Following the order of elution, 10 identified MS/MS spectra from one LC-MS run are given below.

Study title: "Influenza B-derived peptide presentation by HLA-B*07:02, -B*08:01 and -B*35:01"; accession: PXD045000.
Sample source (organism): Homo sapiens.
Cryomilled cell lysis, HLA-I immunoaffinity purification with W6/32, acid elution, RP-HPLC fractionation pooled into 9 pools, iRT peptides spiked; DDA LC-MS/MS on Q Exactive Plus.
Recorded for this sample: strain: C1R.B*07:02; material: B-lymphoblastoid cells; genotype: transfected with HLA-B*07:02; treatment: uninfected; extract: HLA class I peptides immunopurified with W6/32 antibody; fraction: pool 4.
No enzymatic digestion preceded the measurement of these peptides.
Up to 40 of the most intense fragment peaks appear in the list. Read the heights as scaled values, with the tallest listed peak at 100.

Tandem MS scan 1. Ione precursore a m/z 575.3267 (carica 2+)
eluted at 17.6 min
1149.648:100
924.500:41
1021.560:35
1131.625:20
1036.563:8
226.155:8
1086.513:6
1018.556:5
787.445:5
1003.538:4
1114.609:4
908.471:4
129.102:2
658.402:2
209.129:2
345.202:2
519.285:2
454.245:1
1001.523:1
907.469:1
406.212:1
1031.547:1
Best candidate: KPHERKQNL
Match probability: 99%
Lower-ranked matches: -
Modifications: none; Mass error: -2.3 ppm; Source protein: ATP-dependent RNA helicase DDX1 (DDX1, Q92499); Species: Homo sapiens; Observed mass: 1148.639 Da
Ions assigned: 209.129 = b2-17, 226.155 = b2, 345.202 = b3-18, 454.245 = y7-17^2+, 658.402 = y5, 787.445 = y6, 907.469 = y7-17, 924.500 = y7, 1001.523 = b8-17, 1003.538 = y8-18, 1018.556 = b8, 1021.560 = y8, 1149.648 = parent

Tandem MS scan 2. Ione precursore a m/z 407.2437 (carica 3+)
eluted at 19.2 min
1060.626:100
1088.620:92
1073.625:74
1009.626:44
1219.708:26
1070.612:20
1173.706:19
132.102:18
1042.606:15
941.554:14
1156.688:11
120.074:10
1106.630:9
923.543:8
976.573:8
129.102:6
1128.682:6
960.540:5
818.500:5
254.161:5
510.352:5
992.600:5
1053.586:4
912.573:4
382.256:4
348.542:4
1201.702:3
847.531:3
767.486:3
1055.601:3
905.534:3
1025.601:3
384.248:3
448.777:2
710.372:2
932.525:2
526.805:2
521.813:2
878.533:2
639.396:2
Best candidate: RPKKEKSSFL
Match probability: 99%
Lower-ranked matches: -
Modifications: none; Mass error: +0.7 ppm; Source protein: E3 ubiquitin-protein ligase MYCBP2 (MYCBP2, O75592); Species: Homo sapiens; Observed mass: 1218.709 Da
Ions assigned: 132.102 = y1, 254.161 = b2, 382.256 = b3, 384.248 = b6^2+, 510.352 = b4, 639.396 = b5, 710.372 = y6, 767.486 = b6, 923.543 = b8-18, 941.554 = b8, 1060.626 = a9, 1070.612 = b9-18, 1088.620 = b9, 1219.708 = parent

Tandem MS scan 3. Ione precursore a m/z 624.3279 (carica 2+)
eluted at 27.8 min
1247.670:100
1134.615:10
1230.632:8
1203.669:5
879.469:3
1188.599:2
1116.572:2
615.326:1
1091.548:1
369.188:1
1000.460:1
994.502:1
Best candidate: RPDNTGRGYVL
Match probability: 90%
Lower-ranked matches: -
Modifications: none; Mass error: -0.5 ppm; Source protein: Alanine--tRNA ligase, cytoplasmic (AARS1, P49588); Species: Homo sapiens; Observed mass: 1246.641 Da
Ions assigned: 369.188 = b3, 615.326 = parent-18^2+, 879.469 = y8, 994.502 = y9, 1000.460 = b9-17, 1091.548 = y10

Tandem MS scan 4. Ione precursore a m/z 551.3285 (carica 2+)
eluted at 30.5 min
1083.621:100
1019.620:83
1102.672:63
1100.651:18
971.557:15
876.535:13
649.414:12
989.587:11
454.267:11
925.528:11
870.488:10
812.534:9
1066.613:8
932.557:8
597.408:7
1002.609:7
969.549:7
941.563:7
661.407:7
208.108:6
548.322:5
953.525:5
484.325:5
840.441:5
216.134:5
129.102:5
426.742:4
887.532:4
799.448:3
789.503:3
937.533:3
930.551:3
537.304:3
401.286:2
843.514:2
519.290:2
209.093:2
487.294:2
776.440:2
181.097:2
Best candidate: QPSKLM[Oxidation]RLL
Match probability: 90%
Lower-ranked matches: -
Modifications: oxidation on M6; Mass error: +4.4 ppm; Source protein: Mediator of RNA polymerase II transcription subunit 24 (MED24, O75448); Species: Homo sapiens; Observed mass: 1100.642 Da
Ions assigned: 208.108 = b2-18, 209.093 = b2-17, 401.286 = y3, 484.325 = y4-64, 487.294 = y8^2+, 537.304 = b5-17, 548.322 = y4, 597.408 = y5-64, 661.407 = y5, 789.503 = y6, 812.534 = y7-64, 840.441 = b7-17, 876.535 = y7, 953.525 = b8-17

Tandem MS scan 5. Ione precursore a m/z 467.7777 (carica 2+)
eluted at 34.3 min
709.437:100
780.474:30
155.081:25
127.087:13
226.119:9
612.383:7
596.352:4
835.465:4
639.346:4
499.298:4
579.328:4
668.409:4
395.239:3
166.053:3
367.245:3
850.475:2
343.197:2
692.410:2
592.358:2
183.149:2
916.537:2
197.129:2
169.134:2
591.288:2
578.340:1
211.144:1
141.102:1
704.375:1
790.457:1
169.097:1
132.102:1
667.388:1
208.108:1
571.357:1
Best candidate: GPAPGRLGPL
Match probability: 85%
Lower-ranked matches: -
Modifications: none; Mass error: +1.3 ppm; Source protein: Tyrosine-protein phosphatase non-receptor type substrate 1 (SIRPA, P78324); Species: Homo sapiens; Observed mass: 933.541 Da
Ions assigned: 127.087 = a2, 132.102 = y1, 141.102 = internal PA-28, 155.081 = b2, 169.097 = internal PA, 208.108 = b3-18, 211.144 = y2-18, 226.119 = b3, 578.340 = internal PGRLGP, 592.358 = internal PAPGRL, 612.383 = y6, 692.410 = y7-17, 709.437 = y7, 780.474 = y8

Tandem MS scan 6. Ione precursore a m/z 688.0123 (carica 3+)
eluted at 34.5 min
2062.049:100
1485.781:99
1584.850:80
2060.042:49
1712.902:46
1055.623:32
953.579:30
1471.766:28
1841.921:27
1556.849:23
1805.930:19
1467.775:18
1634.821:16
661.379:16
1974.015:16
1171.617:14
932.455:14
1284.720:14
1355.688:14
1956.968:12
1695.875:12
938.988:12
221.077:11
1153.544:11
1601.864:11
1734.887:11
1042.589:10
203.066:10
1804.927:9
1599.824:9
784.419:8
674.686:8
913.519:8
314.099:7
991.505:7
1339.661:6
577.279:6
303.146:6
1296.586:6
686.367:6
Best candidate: LPGNNRKVYELSNVQEDS
Match probability: 99%
Lower-ranked matches: -
Modifications: none; Mass error: +1.2 ppm; Source protein: Intercellular adhesion molecule 1 (ICAM1, P05362); Species: Homo sapiens; Observed mass: 2061.015 Da
Ions assigned: 203.066 = y2-18, 221.077 = y2, 686.367 = b12^2+, 784.419 = b14-17^2+, 1042.589 = b9, 1171.617 = b10, 1284.720 = b11, 1467.775 = b13-18, 1485.781 = b13, 1556.849 = a14, 1584.850 = b14, 1695.875 = b15-17, 1712.902 = b15, 1841.921 = b16, 1956.968 = b17

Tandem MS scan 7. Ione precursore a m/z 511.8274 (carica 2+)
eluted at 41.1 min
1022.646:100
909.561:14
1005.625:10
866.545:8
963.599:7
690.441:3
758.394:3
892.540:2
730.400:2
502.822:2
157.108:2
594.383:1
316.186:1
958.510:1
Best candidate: RPALRLPSL
Match probability: 90%
Lower-ranked matches: -
Modifications: none; Mass error: +0.6 ppm; Source protein: Alpha-L-iduronidase (IDUA, P35475); Species: Homo sapiens; Observed mass: 1021.640 Da
Ions assigned: 316.186 = y3, 502.822 = parent-18^2+, 594.383 = b5, 690.441 = b6-17, 866.545 = y8, 1022.646 = parent

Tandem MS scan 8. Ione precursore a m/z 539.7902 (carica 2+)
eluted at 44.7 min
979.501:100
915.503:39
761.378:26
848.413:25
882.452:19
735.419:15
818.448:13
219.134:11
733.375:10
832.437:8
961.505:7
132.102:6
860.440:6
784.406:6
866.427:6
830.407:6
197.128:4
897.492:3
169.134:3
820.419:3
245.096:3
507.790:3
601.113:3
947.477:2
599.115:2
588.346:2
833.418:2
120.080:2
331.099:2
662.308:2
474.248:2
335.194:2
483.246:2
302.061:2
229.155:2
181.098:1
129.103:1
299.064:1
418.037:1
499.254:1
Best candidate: VPM[Oxidation]FRNVSL
Match probability: 99%
Lower-ranked matches: -
Modifications: oxidation on M3; Mass error: +1.6 ppm; Source protein: Exportin-1 (XPO1, O14980); Species: Homo sapiens; Observed mass: 1077.566 Da
Ions assigned: 120.080 = imm. F, 132.102 = y1, 169.134 = a2, 197.128 = b2, 219.134 = y2, 245.096 = internal PM[Oxidation], 474.248 = b8^2+, 507.790 = parent-64^2+, 588.346 = y5, 662.308 = internal PM[Oxidation]FRN, 735.419 = y6, 761.378 = b6, 818.448 = y7-64, 860.440 = b7, 882.452 = y7, 915.503 = y8-64, 947.477 = b8, 979.501 = y8

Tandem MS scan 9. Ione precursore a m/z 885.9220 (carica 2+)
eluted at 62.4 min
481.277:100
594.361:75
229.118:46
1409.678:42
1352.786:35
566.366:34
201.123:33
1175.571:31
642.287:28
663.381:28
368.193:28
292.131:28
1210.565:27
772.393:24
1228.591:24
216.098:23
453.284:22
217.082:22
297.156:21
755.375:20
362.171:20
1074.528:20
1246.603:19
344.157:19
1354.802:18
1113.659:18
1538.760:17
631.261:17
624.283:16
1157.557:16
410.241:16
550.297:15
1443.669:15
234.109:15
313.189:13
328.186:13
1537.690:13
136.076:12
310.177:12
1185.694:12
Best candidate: EVVFDYLHATAYQNT
Match probability: 99%
Lower-ranked matches: -
Modifications: none; Mass error: +1.9 ppm; Source protein: Mitochondrial-processing peptidase subunit beta (PMPCB, O75439); Species: Homo sapiens; Observed mass: 1769.829 Da
Ions assigned: 136.076 = imm. Y, 201.123 = a2, 216.098 = y2-18, 217.082 = y2-17, 229.118 = b2, 234.109 = y2, 310.177 = b3-18, 328.186 = b3, 344.157 = y3-18, 362.171 = y3, 1074.528 = b9, 1157.557 = b10-18, 1175.571 = b10, 1228.591 = b11-18, 1246.603 = b11, 1409.678 = b12, 1443.669 = y12

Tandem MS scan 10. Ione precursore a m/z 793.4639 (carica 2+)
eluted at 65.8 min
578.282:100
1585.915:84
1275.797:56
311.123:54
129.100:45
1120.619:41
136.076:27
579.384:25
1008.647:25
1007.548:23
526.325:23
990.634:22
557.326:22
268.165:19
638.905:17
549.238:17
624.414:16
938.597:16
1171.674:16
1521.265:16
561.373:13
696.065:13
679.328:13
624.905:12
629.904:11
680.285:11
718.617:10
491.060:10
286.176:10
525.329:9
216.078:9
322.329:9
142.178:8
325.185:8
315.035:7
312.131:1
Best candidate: [Gln->pyro-Glu]-QILKLSKLTPGLYE
Match probability: 90%
Lower-ranked matches: -
Modifications: cyclisation to pyroglutamate on the N-terminus; Mass error: +0.3 ppm; Source protein: Dyslexia-associated protein KIAA0319-like protein (KIAA0319L, Q8IZA0); Species: Homo sapiens; Observed mass: 1584.913 Da
Ions assigned: 136.076 = imm. Y, 268.165 = internal PGL, 311.123 = y2, 561.373 = b5-18, 578.282 = y5, 579.384 = b5, 679.328 = y6, 990.634 = b9-18, 1007.548 = y9, 1008.647 = b9, 1120.619 = y10, 1275.797 = b12, 1585.915 = parent